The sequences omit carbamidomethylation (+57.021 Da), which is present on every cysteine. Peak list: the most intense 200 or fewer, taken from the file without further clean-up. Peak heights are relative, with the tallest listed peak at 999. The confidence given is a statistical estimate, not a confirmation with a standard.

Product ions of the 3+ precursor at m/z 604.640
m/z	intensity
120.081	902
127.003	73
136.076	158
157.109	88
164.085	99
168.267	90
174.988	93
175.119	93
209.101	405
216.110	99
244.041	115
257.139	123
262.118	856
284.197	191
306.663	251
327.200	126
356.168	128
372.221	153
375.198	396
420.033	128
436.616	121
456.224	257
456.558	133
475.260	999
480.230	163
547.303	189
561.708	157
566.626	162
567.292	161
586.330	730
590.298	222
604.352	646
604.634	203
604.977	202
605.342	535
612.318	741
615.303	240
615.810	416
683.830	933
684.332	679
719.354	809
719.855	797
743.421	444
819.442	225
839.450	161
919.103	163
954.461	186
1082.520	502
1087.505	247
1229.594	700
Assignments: 175.119 is y1 +R, 475.260 is y4 +SVN, 612.318 is y5 +H, 306.663 is y5²⁺, 839.450 is y7 +NL, 954.461 is y8 +D, 1082.520 is y9 +Q, 1229.594 is y10 +F, 615.303 is y10²⁺, 683.830 is y11²⁺ +H, 719.354 is y12²⁺ +A, 262.118 is b2 +(+43.01)-AF, 375.198 is b3 +I, 1087.505 is b9, 157.109 is y1-H2O, 604.634 is parent³⁺, 209.101 is int AH, 356.168 is int AHF, 120.081 is immonium F, 684.332 is y11²⁺ iso1, 719.855 is y12²⁺ iso1
Best match: (+43.01)-AFIAHFQDNLHSVNR
Certainty: confident
Molecular formula: C80H118N26O23; Intensity explained: 62%; Observed mass: 1810.898 Da; Residues whose order the peaks leave open: A1-F2, S12-N14

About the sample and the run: The sample was obtained from Homo sapiens. Sample conditions: run type: fraction series; strain: HEK293; material: cells; fraction: 17. The protease here was trypsin. Fragmentation was done with HCD.